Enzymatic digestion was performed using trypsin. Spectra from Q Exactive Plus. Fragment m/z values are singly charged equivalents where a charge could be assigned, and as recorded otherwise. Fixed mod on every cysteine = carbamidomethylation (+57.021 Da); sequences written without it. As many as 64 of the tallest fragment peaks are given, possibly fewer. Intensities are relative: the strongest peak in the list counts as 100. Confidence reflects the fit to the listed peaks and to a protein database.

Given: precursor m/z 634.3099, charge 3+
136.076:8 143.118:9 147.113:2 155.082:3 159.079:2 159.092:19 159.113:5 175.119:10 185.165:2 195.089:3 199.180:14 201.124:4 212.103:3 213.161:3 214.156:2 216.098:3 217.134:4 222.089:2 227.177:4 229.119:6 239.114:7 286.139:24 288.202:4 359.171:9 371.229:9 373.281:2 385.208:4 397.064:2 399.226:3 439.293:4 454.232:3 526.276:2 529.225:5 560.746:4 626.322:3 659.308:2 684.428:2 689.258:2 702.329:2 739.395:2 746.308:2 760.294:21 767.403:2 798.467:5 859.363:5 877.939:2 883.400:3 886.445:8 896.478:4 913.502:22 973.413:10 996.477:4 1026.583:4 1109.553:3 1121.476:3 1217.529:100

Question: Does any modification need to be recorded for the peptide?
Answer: No reportable modification.

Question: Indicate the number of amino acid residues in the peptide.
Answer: Its length is 17 residues.

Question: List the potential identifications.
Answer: IGDLVSVPFNVACGHCR (0.99)

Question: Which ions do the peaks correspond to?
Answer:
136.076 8 none
143.118 9 a(2)
147.113 2 none
155.082 3 none
159.079 2 none
159.092 19 none
159.113 5 none
175.119 10 y(1)
185.165 2 internal LV-CO
195.089 3 internal GH
199.180 14 none
201.124 4 internal DL-CO
212.103 3 none
213.161 3 internal LV
214.156 2 none
216.098 3 none
217.134 4 none
222.089 2 none
227.177 4 none
229.119 6 internal DL
239.114 7 none
286.139 24 b(3)
288.202 4 none
359.171 9 internal PFN
371.229 9 a(4)
373.281 2 none
385.208 4 internal GDLV
397.064 2 none
399.226 3 b(4)
439.293 4 none
454.232 3 none
526.276 2 none
529.225 5 y(4)
560.746 4 y(9)²⁺
626.322 3 none
659.308 2 none
684.428 2 none
689.258 2 y(5)
702.329 2 y(12)²⁺
739.395 2 none
746.308 2 none
760.294 21 y(6)
767.403 2 none
798.467 5 none
859.363 5 y(7)
877.939 2 none
883.400 3 none
886.445 8 none
896.478 4 none
913.502 22 none
973.413 10 y(8)
996.477 4 none
1026.583 4 none
1109.553 3 none
1121.476 3 none
1217.529 100 y(10)

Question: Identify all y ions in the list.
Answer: y1, y4, y5, y6, y7, y8, y9, y10 and y12.

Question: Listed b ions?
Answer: b3 and b4.